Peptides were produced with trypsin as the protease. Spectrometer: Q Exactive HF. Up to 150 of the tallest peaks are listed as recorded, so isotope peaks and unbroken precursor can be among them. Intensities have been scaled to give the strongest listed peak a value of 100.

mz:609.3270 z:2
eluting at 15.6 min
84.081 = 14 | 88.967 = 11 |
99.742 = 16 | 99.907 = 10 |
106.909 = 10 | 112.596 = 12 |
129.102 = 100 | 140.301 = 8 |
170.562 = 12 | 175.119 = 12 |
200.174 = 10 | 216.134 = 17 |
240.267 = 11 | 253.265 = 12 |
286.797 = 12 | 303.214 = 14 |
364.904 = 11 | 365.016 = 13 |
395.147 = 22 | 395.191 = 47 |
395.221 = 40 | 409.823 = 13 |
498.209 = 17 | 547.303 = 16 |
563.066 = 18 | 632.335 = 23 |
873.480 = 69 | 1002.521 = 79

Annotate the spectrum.
175.119 [y1 +R] | 303.214 [y2 +K] | 632.335 [y5 +EAE] | 873.480 [y7 +QL] | 1002.521 [y8 +E] | 216.134 [b2 +SK] | 84.081 [K-NH3 immonium]

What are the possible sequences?
SKEQLEAEKR
Estimated confidence: 99%

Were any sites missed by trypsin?
2, on the C-terminal side of K2 and K9.